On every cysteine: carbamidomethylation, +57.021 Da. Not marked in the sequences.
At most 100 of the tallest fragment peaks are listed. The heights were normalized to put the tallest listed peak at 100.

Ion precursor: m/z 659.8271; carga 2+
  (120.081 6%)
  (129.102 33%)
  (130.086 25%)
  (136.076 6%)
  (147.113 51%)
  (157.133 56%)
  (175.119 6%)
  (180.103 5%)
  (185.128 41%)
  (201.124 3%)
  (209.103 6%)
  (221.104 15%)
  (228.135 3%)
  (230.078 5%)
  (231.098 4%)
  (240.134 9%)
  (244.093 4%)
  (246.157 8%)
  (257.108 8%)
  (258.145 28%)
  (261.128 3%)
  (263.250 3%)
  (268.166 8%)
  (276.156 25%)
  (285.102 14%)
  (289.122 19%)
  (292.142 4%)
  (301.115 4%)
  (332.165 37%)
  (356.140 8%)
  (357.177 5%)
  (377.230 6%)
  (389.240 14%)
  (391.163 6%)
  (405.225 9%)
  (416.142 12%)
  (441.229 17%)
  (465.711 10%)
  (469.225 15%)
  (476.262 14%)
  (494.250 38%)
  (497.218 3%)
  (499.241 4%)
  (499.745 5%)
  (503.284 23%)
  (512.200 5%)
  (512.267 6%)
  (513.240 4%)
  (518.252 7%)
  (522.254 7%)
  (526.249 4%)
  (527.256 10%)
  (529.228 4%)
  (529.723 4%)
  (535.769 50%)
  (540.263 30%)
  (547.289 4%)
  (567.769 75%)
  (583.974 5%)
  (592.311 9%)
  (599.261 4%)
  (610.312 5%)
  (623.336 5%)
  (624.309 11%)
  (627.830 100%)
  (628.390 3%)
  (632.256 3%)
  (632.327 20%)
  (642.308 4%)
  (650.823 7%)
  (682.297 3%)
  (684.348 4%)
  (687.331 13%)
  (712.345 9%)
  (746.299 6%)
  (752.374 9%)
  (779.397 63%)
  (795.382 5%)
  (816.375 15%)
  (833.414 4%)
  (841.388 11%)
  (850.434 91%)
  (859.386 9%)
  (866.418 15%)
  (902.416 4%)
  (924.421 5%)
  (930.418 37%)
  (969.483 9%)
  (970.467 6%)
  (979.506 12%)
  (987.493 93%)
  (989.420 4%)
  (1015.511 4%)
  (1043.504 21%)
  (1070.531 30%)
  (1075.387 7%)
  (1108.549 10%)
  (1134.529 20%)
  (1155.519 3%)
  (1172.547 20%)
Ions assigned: [(120.081, "Imm-F"), (129.102, "y1-H2O"), (130.086, "y1-NH3"), (147.113, "y1"), (157.133, "a2"), (185.128, "b2"), (209.103, "HA internal"), (228.135, "NL internal"), (244.093, "EN internal"), (257.108, "M(ox)H-CO internal"), (258.145, "y2-H2O"), (261.128, "IM(ox) internal"), (268.166, "b3-CH4SO"), (276.156, "y2"), (285.102, "M(ox)H internal"), (332.165, "b3"), (356.140, "M(ox)HA internal"), (357.177, "ENL internal"), (389.240, "y3"), (391.163, "FEN internal"), (405.225, "b4-CH4SO"), (441.229, "a4"), (465.711, "b8++"), (469.225, "b4"), (476.262, "b5-CH4SO"), (494.250, "y8++"), (503.284, "y4"), (512.267, "a5"), (522.254, "b9++"), (535.769, "y9-CH4SO++"), (540.263, "b5"), (567.769, "y9++"), (592.311, "y10-CH4SO++"), (623.336, "b6-CH4SO"), (624.309, "y10++"), (627.830, "precursor-CH4SO++"), (632.327, "y5"), (650.823, "precursor-H2O++"), (687.331, "b6"), (752.374, "b7-CH4SO"), (779.397, "y6"), (816.375, "b7"), (833.414, "y7-NH3"), (850.434, "y7"), (866.418, "b8-CH4SO"), (930.418, "b8"), (969.483, "y8-H2O"), (970.467, "y8-NH3"), (979.506, "b9-CH4SO"), (987.493, "y8"), (1015.511, "a9"), (1043.504, "b9"), (1070.531, "y9-CH4SO"), (1108.549, "b10-CH4SO"), (1134.529, "y9"), (1155.519, "b10-NH3"), (1172.547, "b10")]
Peptide call: AIM(ox)HAFENLEK
How sure: 99%
Modified residues: oxidation on M3
Calculated monoisotopic mass: 1317.6387 Da
Mass error: +0.7 ppm
Share of listed intensity explained: 84%
From protein: Histone-lysine N-methyltransferase SETD5 (SETD5, Q9C0A6)
Residues: 517-527
Taxon: Homo sapiens
Residues the ladder does not order: none

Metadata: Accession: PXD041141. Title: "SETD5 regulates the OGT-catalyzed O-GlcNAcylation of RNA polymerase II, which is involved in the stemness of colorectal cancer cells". Material from Homo sapiens was analysed. The proteins underwent trypsin digestion. Mass spectrometer Orbitrap Fusion Lumos, fragmentation HCD.